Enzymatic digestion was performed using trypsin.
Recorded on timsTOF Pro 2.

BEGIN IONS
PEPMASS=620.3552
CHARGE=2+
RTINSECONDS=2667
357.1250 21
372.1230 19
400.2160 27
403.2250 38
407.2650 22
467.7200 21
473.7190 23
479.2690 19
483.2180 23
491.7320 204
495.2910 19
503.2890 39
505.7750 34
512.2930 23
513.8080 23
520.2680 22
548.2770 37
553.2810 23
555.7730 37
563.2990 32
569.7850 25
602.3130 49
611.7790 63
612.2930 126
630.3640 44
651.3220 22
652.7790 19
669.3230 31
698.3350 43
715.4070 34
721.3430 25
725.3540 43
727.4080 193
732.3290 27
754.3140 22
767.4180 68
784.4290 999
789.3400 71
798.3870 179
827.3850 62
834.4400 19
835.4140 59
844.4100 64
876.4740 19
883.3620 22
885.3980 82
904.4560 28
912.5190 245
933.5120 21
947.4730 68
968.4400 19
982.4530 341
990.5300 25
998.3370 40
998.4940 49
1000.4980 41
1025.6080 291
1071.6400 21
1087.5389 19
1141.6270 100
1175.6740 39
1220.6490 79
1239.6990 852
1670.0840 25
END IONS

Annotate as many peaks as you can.
403.2250 (y(3) +EVR) | 630.3640 (y(5) +QV) | 727.4080 (y(6) +P) | 784.4290 (y(7) +G) | 912.5190 (y(8) +K) | 1025.6080 (y(9) +L) | 495.2910 (b(5)-H2O) | 1239.6990 (p)

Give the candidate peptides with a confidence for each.
* VDLKGPQVEVR (0.99)

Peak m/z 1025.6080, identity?
Peak at m/z 1025.6080, assigned y(9): the last 9 residues (LKGPQVEVR), charge 1+.

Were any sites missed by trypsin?
The peptide has 1, after K4.

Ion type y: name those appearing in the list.
y3, y5, y6, y7, y8 and y9.